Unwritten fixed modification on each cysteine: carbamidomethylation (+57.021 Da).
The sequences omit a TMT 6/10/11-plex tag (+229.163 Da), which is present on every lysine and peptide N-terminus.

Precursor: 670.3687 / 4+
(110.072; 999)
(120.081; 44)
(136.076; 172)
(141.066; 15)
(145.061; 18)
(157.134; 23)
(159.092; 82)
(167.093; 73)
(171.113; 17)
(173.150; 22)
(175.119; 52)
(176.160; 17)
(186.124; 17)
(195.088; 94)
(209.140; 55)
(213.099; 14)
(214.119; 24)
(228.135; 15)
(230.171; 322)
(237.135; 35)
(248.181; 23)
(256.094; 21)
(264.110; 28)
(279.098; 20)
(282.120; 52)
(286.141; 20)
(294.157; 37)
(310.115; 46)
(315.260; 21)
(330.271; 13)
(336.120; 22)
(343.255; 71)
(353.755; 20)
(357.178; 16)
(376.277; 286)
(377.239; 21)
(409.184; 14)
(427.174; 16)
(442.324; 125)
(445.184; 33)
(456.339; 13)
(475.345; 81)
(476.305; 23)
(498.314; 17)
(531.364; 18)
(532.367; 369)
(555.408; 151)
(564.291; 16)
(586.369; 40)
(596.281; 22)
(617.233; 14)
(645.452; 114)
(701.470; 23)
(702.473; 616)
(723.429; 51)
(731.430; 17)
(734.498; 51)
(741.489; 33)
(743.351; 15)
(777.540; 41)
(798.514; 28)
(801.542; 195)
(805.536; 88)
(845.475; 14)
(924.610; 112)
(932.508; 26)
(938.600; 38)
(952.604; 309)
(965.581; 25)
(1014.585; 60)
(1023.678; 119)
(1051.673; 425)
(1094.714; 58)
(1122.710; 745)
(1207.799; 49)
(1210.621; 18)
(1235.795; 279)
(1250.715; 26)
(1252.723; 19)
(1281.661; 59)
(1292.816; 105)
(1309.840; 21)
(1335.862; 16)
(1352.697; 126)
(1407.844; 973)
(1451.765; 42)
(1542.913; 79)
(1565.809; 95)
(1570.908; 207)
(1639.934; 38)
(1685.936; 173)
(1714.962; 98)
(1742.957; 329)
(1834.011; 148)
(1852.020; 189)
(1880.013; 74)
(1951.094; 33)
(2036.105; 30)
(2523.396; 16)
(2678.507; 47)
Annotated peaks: 175.119 is y1 +R; 564.291 is y4 +NFQ; 1210.621 is y7 +CKE; 1281.661 is y8 +A; 1352.697 is y9 +A; 1451.765 is y10 +V; 1565.809 is y11 +N; 343.255 is b1 +L; 442.324 is b2 +V; 555.408 is b3 +I; 741.489 is b4 +W; 798.514 is b5 +G; 1014.585 is b7 +TD; 315.260 is a1; 120.081 is Imm-F; 159.092 is Imm-W; 230.171 is whole tag
Best candidate: LVIWGTDVNVAACKENFQR, 90%
Monoisotopic mass: 2677.4416 Da
Share of listed intensity explained: 13%
Cleavages seen: 13 of 18
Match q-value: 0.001
Species: Homo sapiens
Residues whose order the peaks leave open: T6-D7, C13-E15, N16-Q18

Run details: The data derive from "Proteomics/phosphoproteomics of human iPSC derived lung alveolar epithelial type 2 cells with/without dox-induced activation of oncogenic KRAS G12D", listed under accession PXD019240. Organism: Homo sapiens. Recorded for this sample: strain: iPSC line with NKX2-1 GFP and SFTPC tdTomato reporters; material: iPSC-derived alveolar epithelial type 2 cells; genotype: doxycycline-inducible KRAS G12D in AAVS1; extract: whole proteome; tmt mix: doxycycline vs vehicle. For digestion, trypsin was used. MS instrument: Q Exactive HF-X. Note that fragments of known charge are reported as if singly charged.